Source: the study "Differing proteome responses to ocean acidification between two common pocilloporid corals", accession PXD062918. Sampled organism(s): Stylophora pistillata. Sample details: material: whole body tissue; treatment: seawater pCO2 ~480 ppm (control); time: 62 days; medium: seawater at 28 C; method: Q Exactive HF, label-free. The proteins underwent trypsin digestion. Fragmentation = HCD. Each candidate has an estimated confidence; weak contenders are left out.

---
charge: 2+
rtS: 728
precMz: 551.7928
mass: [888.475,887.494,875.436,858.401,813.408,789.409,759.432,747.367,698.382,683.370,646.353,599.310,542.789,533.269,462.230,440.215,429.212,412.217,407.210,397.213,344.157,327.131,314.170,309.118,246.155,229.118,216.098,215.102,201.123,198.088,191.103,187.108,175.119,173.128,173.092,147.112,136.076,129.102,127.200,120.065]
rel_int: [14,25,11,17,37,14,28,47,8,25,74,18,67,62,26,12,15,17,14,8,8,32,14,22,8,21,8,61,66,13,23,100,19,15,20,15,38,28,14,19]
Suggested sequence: QSQILASEAR, probability 0.90
Calculated mass: 1101.5778 Da
Explained intensity: 35%
Cleavages seen: 7 of 9
Neutral mass: 1101.571 Da
Stretches of unproven order: Q1-S2, S7-E8
Explained peaks:
y1 175.119
y2 246.155
y4 462.230
y5 533.269
y6 646.353
y7 759.432
y8 887.494
b2 216.098
b3 344.157
b2-H2O 198.088
b3-NH3 327.131
b4-NH3 440.215
prec-H2O²⁺ 542.789